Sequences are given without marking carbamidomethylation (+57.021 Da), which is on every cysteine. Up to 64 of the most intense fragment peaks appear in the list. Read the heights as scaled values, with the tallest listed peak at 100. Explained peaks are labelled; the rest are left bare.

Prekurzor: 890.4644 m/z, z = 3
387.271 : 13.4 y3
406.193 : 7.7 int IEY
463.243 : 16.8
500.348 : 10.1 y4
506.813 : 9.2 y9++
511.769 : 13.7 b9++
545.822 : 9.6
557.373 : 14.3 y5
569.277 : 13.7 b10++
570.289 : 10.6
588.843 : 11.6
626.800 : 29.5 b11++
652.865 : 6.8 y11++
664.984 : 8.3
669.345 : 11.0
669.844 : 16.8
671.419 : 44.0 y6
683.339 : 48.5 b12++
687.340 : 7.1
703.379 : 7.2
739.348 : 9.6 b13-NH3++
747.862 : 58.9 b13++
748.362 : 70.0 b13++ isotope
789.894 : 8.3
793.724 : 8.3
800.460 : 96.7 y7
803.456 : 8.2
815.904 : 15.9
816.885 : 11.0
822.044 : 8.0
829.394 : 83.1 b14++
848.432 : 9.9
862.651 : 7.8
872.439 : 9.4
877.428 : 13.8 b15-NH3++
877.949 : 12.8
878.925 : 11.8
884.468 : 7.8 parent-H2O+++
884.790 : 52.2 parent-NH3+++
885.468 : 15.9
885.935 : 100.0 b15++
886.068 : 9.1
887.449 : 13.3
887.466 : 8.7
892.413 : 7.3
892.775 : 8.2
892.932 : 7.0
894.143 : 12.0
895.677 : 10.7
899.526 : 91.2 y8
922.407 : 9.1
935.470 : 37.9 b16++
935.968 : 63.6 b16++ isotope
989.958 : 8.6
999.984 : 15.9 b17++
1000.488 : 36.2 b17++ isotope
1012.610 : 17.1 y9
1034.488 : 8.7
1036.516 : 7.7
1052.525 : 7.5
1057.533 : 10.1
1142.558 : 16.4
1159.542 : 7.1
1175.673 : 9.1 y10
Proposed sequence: KSTNHQNLVDDIEYLVENGIIVR, probability 0.99
Mods: none
Molecular formula: C116H189N33O39
Error: -4.0 ppm
Intensity explained: 72%
Order taken from the database: K1-V9, I21-R23

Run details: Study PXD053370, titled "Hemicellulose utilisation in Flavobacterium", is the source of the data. The sample was taken from Flavobacterium sp. F52. Recorded for this sample: strain: DSM2064 (UW101); material: whole cells; medium: minimal A medium with glucose. Digest: trypsin. These spectra were measured on Orbitrap Fusion.